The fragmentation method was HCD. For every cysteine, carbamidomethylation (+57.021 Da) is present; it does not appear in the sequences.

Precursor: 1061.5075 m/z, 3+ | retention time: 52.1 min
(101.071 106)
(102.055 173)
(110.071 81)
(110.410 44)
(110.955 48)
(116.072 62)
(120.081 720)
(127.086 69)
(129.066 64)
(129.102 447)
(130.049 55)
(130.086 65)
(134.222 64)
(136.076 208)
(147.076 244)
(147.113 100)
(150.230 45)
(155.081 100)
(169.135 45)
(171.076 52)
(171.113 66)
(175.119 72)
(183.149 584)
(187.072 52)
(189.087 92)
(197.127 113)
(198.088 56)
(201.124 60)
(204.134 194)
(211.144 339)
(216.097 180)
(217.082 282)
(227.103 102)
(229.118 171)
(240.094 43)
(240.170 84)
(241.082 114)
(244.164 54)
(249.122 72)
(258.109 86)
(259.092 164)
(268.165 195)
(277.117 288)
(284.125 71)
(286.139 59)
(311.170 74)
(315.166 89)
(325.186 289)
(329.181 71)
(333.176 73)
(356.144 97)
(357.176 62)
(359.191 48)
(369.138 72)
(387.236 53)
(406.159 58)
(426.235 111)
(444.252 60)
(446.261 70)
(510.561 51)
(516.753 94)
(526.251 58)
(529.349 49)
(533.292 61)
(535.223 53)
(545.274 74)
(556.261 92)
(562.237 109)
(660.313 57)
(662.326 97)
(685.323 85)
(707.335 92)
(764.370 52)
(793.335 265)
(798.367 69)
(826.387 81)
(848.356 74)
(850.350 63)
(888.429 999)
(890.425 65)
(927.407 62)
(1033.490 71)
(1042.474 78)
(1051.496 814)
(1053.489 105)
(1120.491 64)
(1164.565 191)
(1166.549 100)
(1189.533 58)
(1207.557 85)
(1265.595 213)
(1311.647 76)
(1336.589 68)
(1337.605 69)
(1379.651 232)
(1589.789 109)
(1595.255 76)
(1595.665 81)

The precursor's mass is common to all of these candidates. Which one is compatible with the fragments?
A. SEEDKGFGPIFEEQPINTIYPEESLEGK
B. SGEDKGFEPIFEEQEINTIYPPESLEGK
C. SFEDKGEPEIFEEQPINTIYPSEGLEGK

Which one? A, SEEDKGFGPIFEEQPINTIYPEESLEGK.

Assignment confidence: 0.99
Peak identities: 101.071: Imm-Q; 102.055: Imm-E; 120.081: Imm-F; 127.086: internal-GP-CO; 129.102: y1-H2O; 130.086: y1-NH3; 136.076: Imm-Y; 147.113: y1; 155.081: internal-GP; 183.149: internal-PI-CO; 187.072: internal-EG; 189.087: a2; 198.088: internal-NT-H2O; 201.124: internal-SL; 204.134: y2; 211.144: internal-PI; 216.097: internal-NT; 217.082: b2; 227.103: internal-PE; 241.082: internal-EE-H2O; 249.122: internal-FE-CO; 258.109: internal-EQ; 259.092: internal-EE; 268.165: internal-GPI; 277.117: internal-FE; 311.170: internal-INT-H2O; 315.166: y3-H2O; 325.186: internal-PIN; 329.181: internal-INT; 333.176: y3; 356.144: internal-PEE; 406.159: internal-FEE; 426.235: internal-PINT; 446.261: y4; 526.251: y9^2+; 533.292: y5; 556.261: internal-PEESL; 662.326: y6; 793.335: b7; 850.350: b8; 888.429: y8; 1033.490: y9-H2O; 1042.474: b10-H2O; 1051.496: y9; 1053.489: y18-NH3^2+; 1164.565: y10; 1189.533: b11-H2O; 1207.557: b11; 1336.589: b12; 1379.651: y12; 1589.789: y14